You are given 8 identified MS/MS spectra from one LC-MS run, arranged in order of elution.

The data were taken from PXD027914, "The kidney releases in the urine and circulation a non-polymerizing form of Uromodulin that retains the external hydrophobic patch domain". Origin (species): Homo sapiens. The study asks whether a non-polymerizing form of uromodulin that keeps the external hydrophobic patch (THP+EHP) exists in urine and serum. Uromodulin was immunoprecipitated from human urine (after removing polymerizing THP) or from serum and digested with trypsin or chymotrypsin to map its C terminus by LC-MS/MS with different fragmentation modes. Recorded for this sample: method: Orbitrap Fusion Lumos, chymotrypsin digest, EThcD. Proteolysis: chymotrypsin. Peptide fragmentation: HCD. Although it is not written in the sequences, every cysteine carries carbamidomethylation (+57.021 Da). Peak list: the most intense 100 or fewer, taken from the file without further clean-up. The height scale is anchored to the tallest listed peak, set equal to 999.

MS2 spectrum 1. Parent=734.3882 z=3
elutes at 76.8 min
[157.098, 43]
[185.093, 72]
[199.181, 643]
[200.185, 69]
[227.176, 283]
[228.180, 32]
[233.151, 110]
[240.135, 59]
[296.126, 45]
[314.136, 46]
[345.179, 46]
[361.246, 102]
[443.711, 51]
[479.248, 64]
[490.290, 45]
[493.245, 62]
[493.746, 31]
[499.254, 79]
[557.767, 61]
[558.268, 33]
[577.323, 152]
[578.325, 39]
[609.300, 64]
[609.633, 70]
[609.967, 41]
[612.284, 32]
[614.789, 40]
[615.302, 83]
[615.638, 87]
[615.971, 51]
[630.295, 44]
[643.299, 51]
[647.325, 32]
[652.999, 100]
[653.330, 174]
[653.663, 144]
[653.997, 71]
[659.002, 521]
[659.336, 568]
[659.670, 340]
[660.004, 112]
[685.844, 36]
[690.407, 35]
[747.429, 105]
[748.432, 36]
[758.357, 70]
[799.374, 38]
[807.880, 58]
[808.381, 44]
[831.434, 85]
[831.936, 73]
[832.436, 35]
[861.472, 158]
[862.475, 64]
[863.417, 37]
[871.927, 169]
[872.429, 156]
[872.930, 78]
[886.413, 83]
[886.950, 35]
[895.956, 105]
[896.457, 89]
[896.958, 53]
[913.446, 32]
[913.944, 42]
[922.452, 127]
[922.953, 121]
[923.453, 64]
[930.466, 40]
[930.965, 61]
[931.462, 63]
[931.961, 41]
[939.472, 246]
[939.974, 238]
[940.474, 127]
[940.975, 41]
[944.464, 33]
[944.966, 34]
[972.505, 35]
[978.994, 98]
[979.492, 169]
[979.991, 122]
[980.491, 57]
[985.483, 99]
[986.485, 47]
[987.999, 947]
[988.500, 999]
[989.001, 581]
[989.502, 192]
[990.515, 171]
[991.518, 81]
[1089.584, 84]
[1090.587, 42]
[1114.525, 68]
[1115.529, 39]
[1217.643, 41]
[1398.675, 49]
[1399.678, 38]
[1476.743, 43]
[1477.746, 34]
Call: ILPSEGKMQQVENGLSEKTL
Estimated confidence: very strong
Fragment annotation: 157.098 internal PS-CO | 185.093 internal PS | 199.181 a2 | 200.185 a2+i | 227.176 b2 | 228.180 b2+i | 233.151 y2 | 296.126 internal PSE-H2O | 314.136 internal PSE | 345.179 internal SEK | 361.246 y3 | 490.290 y4 | 499.254 internal PSEGK | 577.323 y5 | 578.325 y5+i | 630.295 internal PSEGKM | 659.002 y18(3+) | 659.336 y18(3+)+i | 659.670 y18(3+)+2i | 660.004 y18(3+)+3i | 690.407 y6 | 747.429 y7 | 748.432 y7+i | 831.434 y15(2+) | 831.936 y15(2+)+i | 832.436 y15(2+)+2i | 861.472 y8 | 862.475 y8+i | 886.950 y16-H2O(2+) | 895.956 y16(2+) | 896.457 y16(2+)+i | 896.958 y16(2+)+2i | 930.466 y17-H2O(2+) | 930.965 y17-NH3(2+) | 931.462 y17-NH3(2+)+i | 931.961 y17-NH3(2+)+2i | 939.472 y17(2+) | 939.974 y17(2+)+i | 940.474 y17(2+)+2i | 940.975 y17(2+)+3i | 972.505 y9-H2O | 978.994 y18-H2O(2+) | 979.492 y18-NH3(2+) | 979.991 y18-NH3(2+)+i | 980.491 y18-NH3(2+)+2i | 987.999 y18(2+) | 988.500 y18(2+)+i | 989.001 y18(2+)+2i | 989.502 y18(2+)+3i | 1089.584 y10 | 1090.587 y10+i | 1217.643 y11 | 1476.743 y13 | 1477.746 y13+i

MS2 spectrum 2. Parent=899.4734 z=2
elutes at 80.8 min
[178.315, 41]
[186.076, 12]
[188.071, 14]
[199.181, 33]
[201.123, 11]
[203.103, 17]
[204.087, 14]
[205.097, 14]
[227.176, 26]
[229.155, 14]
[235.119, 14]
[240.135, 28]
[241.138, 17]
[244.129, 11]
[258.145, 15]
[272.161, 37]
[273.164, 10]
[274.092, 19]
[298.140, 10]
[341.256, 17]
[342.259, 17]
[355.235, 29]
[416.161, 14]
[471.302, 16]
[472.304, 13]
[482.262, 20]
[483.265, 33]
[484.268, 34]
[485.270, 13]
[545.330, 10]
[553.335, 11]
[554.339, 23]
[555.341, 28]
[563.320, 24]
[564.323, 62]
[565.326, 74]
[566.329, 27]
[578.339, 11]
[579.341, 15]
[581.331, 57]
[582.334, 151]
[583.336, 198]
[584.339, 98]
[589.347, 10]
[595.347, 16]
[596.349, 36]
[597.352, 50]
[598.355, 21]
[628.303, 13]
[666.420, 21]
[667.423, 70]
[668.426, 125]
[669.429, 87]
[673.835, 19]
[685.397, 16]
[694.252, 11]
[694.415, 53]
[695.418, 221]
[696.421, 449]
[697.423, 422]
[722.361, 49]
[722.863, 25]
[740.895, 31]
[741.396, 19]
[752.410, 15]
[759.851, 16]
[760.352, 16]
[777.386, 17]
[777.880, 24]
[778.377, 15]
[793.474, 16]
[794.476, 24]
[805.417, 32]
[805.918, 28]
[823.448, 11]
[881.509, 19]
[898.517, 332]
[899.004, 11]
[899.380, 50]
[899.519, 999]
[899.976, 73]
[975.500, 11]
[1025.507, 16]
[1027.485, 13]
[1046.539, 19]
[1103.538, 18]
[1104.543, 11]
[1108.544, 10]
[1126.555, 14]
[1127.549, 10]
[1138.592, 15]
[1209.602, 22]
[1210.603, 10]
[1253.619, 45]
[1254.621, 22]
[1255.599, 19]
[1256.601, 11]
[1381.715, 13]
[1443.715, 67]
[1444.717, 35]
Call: LIQPHYASDLDKVEGL
Estimated confidence: very strong
Fragment annotation: 199.181 a2 | 227.176 b2 | 355.235 b3 | 545.330 y5 | 589.347 b5 | 673.835 y12(2+) | 722.361 y13(2+) | 722.863 y13(2+)+i | 740.895 b13(2+) | 741.396 b13(2+)+i | 752.410 b6 | 777.386 y14-H2O(2+) | 777.880 y14-NH3(2+) | 778.377 y14-NH3(2+)+i | 805.417 b14(2+) | 805.918 b14(2+)+i | 823.448 b7 | 975.500 y9 | 1025.507 b9 | 1046.539 y10 | 1138.592 b10 | 1209.602 y11 | 1210.603 y11+i | 1253.619 b11 | 1254.621 b11+i | 1381.715 b12 | 1443.715 y13 | 1444.717 y13+i

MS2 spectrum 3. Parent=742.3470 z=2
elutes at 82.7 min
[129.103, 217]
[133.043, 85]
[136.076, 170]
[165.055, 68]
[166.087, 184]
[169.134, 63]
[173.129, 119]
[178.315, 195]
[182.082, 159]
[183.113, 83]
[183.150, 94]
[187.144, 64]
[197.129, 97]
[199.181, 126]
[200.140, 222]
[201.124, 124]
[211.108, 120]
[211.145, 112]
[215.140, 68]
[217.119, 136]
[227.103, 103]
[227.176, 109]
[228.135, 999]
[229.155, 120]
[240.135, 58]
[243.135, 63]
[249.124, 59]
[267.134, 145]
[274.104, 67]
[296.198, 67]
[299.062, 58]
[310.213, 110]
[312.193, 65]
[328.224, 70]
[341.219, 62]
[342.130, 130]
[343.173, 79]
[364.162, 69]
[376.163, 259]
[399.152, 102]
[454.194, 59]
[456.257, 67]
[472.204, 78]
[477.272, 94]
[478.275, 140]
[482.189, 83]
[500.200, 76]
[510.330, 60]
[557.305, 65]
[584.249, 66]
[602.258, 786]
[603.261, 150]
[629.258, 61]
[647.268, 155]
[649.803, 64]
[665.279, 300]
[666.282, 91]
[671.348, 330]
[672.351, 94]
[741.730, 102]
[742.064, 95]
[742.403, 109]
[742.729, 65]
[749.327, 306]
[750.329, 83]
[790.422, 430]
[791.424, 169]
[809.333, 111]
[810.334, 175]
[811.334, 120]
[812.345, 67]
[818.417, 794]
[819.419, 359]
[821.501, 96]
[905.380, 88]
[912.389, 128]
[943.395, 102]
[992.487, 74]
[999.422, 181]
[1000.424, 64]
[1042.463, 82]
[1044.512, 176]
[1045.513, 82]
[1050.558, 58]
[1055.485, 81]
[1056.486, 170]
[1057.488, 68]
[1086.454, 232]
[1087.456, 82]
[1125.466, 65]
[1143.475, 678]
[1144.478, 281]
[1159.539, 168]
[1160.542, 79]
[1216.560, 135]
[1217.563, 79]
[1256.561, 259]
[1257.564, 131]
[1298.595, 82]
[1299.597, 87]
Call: INIGSSYFPEHGY
Estimated confidence: very strong
Fragment annotation: 136.076 immonium Y | 182.082 y1 | 200.140 a2 | 211.108 b2-NH3 | 228.135 b2 | 341.219 b3 | 364.162 internal PEH | 376.163 y3 | 584.249 y5-H2O | 602.258 y5 | 603.261 y5+i | 749.327 y6 | 750.329 y6+i | 912.389 y7 | 999.422 y8 | 1000.424 y8+i | 1086.454 y9 | 1087.456 y9+i | 1125.466 y10-H2O | 1143.475 y10 | 1144.478 y10+i | 1256.561 y11 | 1257.564 y11+i

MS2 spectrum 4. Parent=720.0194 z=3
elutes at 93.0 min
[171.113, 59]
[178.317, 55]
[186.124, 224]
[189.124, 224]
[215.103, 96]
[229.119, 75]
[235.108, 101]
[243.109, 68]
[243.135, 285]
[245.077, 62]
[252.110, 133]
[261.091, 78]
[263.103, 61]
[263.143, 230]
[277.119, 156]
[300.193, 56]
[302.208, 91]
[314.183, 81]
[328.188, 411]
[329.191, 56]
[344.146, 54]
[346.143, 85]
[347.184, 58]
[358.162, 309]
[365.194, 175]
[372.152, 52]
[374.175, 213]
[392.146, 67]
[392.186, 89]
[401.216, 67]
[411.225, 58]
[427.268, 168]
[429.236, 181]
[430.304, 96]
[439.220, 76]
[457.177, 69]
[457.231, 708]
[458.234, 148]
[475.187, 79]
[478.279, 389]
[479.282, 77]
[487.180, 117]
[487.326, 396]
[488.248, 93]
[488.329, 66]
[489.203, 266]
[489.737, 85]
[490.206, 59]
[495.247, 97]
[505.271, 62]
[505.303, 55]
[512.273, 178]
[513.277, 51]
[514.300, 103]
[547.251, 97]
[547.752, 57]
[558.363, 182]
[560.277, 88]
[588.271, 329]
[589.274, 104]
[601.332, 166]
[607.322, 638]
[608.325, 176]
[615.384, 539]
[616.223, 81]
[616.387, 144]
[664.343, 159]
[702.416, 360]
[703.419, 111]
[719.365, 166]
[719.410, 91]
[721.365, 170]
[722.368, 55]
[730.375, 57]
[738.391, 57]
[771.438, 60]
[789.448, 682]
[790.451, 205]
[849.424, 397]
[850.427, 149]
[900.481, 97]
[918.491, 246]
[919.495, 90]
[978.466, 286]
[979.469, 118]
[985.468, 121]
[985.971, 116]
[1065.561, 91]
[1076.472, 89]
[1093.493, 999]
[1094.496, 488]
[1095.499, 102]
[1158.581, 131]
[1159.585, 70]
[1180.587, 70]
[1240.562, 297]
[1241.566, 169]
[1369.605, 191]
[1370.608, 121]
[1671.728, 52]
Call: HNLLEGGQEDFESSGAGKIGL
Estimated confidence: very strong
Fragment annotation: 171.113 y2-H2O | 186.124 internal GK | 189.124 y2 | 235.108 internal DF-CO | 243.109 internal GGQ | 243.135 internal LE | 245.077 internal ED | 252.110 b2 | 263.103 internal DF | 277.119 internal FE | 302.208 y3 | 314.183 internal GAGK | 347.184 b3-H2O | 365.194 b3 | 372.152 internal EGGQ | 392.146 internal EDF | 430.304 y4 | 478.279 b4 | 479.282 b4+i | 487.326 y5 | 488.329 y5+i | 489.737 b9(2+) | 547.251 b10(2+) | 547.752 b10(2+)+i | 558.363 y6 | 607.322 b5 | 608.325 b5+i | 615.384 y7 | 616.387 y7+i | 664.343 b6 | 702.416 y8 | 703.419 y8+i | 771.438 y9-H2O | 789.448 y9 | 790.451 y9+i | 849.424 b8 | 850.427 b8+i | 900.481 y10-H2O | 918.491 y10 | 919.495 y10+i | 978.466 b9 | 979.469 b9+i | 985.468 b19(2+) | 985.971 b19(2+)+i | 1065.561 y11 | 1076.472 b10-NH3 | 1093.493 b10 | 1094.496 b10+i | 1095.499 b10+2i | 1180.587 y12 | 1240.562 b11 | 1241.566 b11+i | 1369.605 b12 | 1370.608 b12+i | 1671.728 b16

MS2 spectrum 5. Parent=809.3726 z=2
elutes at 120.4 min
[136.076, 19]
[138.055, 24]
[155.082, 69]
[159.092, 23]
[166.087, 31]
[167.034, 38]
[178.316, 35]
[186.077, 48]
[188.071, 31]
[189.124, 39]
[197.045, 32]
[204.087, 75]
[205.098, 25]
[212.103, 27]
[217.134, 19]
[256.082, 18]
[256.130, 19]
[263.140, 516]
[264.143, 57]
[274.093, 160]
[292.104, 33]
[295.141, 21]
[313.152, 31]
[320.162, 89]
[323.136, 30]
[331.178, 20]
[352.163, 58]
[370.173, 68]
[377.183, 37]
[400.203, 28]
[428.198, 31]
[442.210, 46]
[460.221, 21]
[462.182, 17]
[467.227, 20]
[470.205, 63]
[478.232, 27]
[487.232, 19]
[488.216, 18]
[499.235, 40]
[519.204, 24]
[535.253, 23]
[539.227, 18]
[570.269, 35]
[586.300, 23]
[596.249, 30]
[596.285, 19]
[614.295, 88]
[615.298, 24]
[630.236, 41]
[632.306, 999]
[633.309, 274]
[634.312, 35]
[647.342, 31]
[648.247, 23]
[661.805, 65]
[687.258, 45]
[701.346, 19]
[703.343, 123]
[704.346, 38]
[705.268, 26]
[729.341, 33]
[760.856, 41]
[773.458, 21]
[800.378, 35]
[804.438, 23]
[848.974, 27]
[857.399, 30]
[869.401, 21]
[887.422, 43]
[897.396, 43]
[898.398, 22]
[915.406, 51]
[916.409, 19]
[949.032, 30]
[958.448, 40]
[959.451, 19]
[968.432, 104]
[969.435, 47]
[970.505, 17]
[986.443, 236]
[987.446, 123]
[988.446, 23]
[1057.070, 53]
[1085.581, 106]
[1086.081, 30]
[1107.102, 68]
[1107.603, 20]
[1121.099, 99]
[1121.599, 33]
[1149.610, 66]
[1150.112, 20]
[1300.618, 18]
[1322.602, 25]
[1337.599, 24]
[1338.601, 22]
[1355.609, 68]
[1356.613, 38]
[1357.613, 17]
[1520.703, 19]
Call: EGPGFCGPLAPGTGGPF
Estimated confidence: very strong
Fragment annotation: 155.082 internal GP | 166.087 y1 | 205.098 internal GF | 212.103 internal GPG | 256.130 a3 | 263.140 y2 | 264.143 y2+i | 313.152 internal PGTG | 320.162 y3 | 323.136 b4-H2O | 370.173 internal PGTGG | 377.183 y4 | 428.198 internal CGPL | 460.221 y5-H2O | 462.182 internal PGFC | 467.227 internal PGTGGP | 470.205 b5-H2O | 478.232 y5 | 488.216 b5 | 519.204 internal PGFCG | 535.253 y6 | 614.295 y7-H2O | 615.298 y7-H2O+i | 630.236 b6-H2O | 632.306 y7 | 633.309 y7+i | 634.312 y7+2i | 648.247 b6 | 687.258 b7-H2O | 703.343 y8 | 704.346 y8+i | 705.268 b7 | 897.396 b9-H2O | 898.398 b9-H2O+i | 915.406 b9 | 916.409 b9+i | 958.448 a10 | 959.451 a10+i | 968.432 b10-H2O | 969.435 b10-H2O+i | 970.505 y11 | 986.443 b10 | 987.446 b10+i | 988.446 b10+2i | 1337.599 b15-H2O | 1338.601 b15-H2O+i | 1355.609 b15 | 1356.613 b15+i | 1357.613 b15+2i

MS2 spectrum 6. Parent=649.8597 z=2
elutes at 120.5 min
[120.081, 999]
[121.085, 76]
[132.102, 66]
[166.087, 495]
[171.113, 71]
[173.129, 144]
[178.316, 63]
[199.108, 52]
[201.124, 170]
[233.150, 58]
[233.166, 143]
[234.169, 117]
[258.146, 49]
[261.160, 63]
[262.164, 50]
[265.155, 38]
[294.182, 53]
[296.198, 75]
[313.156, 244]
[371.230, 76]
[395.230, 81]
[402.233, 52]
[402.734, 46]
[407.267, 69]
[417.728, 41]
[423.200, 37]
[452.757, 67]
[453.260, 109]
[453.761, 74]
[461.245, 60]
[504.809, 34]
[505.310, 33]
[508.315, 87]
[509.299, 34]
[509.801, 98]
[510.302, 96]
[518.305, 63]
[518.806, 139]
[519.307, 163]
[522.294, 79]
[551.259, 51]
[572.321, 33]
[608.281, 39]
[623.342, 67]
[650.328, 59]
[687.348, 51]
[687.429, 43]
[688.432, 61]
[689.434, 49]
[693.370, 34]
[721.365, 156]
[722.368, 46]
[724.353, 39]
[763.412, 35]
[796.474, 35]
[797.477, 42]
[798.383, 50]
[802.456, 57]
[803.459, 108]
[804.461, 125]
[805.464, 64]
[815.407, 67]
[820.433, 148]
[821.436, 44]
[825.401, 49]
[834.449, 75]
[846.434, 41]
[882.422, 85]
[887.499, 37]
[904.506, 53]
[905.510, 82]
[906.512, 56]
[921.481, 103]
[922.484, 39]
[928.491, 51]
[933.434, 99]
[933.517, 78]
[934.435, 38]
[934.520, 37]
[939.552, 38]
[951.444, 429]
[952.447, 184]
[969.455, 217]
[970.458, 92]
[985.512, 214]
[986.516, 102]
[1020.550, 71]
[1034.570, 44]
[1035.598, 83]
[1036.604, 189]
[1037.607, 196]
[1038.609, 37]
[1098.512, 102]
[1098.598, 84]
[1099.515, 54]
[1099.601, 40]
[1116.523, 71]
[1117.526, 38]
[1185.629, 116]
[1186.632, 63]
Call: ISLGLQDGHLVF
Estimated confidence: very strong
Fragment annotation: 120.081 immonium F | 121.085 immonium F+i | 166.087 y1 | 173.129 a2 | 201.124 b2 | 258.146 internal SLG | 265.155 y2 | 296.198 b3-H2O | 371.230 b4 | 423.200 internal DGHL | 461.245 b9(2+) | 572.321 y5 | 687.348 y6 | 798.383 y7-NH3 | 815.407 y7 | 921.481 b9 | 922.484 b9+i | 928.491 y8 | 985.512 y9 | 986.516 y9+i | 1034.570 b10 | 1098.598 y10 | 1099.601 y10+i | 1185.629 y11 | 1186.632 y11+i

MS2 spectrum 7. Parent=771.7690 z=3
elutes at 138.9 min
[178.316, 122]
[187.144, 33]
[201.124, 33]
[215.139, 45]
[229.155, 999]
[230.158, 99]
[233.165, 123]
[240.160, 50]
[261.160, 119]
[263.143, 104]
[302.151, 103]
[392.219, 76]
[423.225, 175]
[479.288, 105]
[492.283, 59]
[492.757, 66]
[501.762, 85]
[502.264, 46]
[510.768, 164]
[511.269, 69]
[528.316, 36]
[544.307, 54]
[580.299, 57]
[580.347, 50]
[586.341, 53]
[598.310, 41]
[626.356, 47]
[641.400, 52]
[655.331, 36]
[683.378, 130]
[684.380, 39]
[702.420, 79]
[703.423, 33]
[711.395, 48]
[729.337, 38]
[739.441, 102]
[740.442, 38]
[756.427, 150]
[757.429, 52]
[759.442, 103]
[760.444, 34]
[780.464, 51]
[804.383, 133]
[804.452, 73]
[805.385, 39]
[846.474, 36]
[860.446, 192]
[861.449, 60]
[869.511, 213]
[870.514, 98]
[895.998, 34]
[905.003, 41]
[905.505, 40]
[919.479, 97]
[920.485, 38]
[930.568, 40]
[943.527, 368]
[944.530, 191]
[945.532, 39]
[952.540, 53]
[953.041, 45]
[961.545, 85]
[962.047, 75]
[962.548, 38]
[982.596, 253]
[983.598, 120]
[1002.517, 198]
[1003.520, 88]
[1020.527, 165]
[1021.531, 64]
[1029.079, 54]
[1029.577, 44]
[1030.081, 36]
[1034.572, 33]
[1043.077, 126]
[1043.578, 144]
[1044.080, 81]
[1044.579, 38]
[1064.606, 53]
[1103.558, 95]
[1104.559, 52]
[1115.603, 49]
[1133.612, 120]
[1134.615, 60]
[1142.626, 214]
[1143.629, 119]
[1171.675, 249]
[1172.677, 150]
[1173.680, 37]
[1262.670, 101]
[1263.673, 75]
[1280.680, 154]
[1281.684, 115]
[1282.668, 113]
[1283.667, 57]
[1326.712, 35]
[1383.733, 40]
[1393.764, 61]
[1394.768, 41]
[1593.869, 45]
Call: KTVGAALDILCPSGPIKSLYPL
Estimated confidence: very strong
Fragment annotation: 229.155 y2 | 230.158 y2+i | 392.219 y3 | 492.283 internal KSLY | 528.316 b6 | 580.347 internal PSGPIK | 586.341 y11(2+) | 641.400 b7 | 702.420 y6-H2O | 703.423 y6-H2O+i | 756.427 b8 | 757.429 b8+i | 869.511 b9 | 870.514 b9+i | 895.998 b18-H2O(2+) | 905.003 b18(2+) | 905.505 b18(2+)+i | 930.568 y8 | 952.540 b19-H2O(2+) | 953.041 b19-H2O(2+)+i | 961.545 b19(2+) | 962.047 b19(2+)+i | 962.548 b19(2+)+2i | 982.596 b10 | 983.598 b10+i | 1034.572 b20-NH3(2+) | 1043.077 b20(2+) | 1043.578 b20(2+)+i | 1044.080 b20(2+)+2i | 1044.579 b20(2+)+3i | 1142.626 b11 | 1143.629 b11+i | 1171.675 y11 | 1172.677 y11+i | 1173.680 y11+2i | 1326.712 b13 | 1383.733 b14 | 1593.869 b16

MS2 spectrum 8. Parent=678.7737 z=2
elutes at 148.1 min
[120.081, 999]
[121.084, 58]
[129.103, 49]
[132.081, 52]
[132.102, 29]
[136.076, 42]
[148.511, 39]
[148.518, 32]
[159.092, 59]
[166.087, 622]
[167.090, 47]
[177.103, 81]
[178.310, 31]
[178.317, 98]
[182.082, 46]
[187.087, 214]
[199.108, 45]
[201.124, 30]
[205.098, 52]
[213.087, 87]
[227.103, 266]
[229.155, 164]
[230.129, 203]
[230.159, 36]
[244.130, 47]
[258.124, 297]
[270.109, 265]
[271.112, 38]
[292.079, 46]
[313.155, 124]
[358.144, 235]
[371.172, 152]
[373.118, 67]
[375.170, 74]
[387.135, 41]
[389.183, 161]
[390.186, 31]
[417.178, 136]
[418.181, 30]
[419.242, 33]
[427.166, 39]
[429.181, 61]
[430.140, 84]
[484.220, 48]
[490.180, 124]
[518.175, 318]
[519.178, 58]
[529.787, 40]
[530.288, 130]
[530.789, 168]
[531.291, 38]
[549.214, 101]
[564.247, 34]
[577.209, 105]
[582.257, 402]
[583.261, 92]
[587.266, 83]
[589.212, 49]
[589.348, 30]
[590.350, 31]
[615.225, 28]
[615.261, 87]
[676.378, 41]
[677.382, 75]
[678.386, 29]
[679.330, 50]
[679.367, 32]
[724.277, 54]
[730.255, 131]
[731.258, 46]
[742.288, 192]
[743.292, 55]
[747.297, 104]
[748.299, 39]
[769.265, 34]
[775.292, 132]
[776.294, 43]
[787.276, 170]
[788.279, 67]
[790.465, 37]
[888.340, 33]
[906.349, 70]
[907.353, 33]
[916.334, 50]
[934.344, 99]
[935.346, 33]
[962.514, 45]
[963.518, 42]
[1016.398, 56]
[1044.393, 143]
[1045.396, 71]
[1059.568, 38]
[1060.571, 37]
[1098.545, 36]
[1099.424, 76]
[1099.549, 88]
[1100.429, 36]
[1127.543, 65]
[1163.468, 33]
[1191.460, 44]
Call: AWPEMCPDGFF
Estimated confidence: very strong
Fragment annotation: 120.081 immonium F | 121.084 immonium F+i | 159.092 immonium W | 166.087 y1 | 167.090 y1+i | 230.129 a2 | 258.124 b2 | 270.109 internal PDG | 271.112 internal PDG+i | 313.155 y2 | 358.144 internal PEM | 373.118 internal CPD | 417.178 internal PDGF | 418.181 internal PDGF+i | 430.140 internal CPDG | 484.220 b4 | 518.175 internal PEMC | 519.178 internal PEMC+i | 564.247 y5-H2O | 582.257 y5 | 583.261 y5+i | 587.266 a5 | 615.225 internal PEMCP | 615.261 b5 | 724.277 y6-H2O | 730.255 internal PEMCPD | 731.258 internal PEMCPD+i | 742.288 y6 | 743.292 y6+i | 747.297 a6 | 748.299 a6+i | 775.292 b6 | 776.294 b6+i | 1016.398 a9 | 1044.393 b9 | 1045.396 b9+i | 1099.424 y9 | 1100.429 y9+i | 1163.468 a10 | 1191.460 b10